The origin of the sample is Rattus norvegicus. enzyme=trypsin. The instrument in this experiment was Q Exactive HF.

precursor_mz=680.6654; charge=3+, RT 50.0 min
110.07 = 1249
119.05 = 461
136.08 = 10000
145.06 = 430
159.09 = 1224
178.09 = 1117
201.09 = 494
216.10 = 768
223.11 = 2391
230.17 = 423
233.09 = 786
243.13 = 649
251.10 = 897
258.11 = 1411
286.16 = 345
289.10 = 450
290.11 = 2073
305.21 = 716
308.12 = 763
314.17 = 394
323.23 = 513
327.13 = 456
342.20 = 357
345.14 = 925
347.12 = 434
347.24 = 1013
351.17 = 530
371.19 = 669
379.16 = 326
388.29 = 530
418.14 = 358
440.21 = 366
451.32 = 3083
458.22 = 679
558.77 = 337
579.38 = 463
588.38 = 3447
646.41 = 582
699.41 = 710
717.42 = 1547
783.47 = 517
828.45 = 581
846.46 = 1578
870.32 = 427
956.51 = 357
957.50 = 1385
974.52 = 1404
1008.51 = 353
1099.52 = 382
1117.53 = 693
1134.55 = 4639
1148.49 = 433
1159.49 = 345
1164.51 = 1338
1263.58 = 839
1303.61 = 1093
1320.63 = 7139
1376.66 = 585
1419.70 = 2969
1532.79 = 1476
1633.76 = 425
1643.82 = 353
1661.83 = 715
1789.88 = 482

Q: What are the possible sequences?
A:
#1 YSGAELVWC[Carbamidomethyl]QEEHK[TMTpro] (0.99)

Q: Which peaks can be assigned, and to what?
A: 110.07 = Imm-H, 136.08 = Imm-Y, 145.06 = int SG, 159.09 = Imm-W, 201.09 = int AE, 216.10 = int SGA, 223.11 = a2, 233.09 = b2-H2O, 243.13 = int EL, 251.10 = b2, 258.11 = int QE, 286.16 = int VW, 289.10 = int C[Carbamidomethyl]Q, 290.11 = b3-H2O, 305.21 = intact tag, 308.12 = b3, 314.17 = int AEL, 342.20 = int ELV, 345.14 = int SGAE, 347.12 = int WC[Carbamidomethyl], 351.17 = a4, 371.19 = int GAEL, 379.16 = b4, 418.14 = int C[Carbamidomethyl]QE, 451.32 = y1, 558.77 = y6-H2O(2+), 588.38 = y2, 699.41 = y3-H2O, 717.42 = y3, 828.45 = y4-H2O, 846.46 = y4, 956.51 = y5-H2O, 957.50 = y5-NH3, 974.52 = y5, 1117.53 = y6-NH3, 1134.55 = y6, 1303.61 = y7-NH3, 1320.63 = y7, 1419.70 = y8, 1532.79 = y9, 1643.82 = y10-H2O, 1661.83 = y10, 1789.88 = y12

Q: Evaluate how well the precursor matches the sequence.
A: We calculate m/z 680.6654, so the error is 0.0 ppm.

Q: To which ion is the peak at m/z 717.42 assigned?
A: The ion y3 gives the peak at m/z 717.42; it corresponds to the last 3 residues (EHK), charge 1+.

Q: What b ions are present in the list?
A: b2, b3 and b4.

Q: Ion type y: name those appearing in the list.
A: y1, y2, y3, y4, y5, y6, y7, y8, y9, y10 and y12.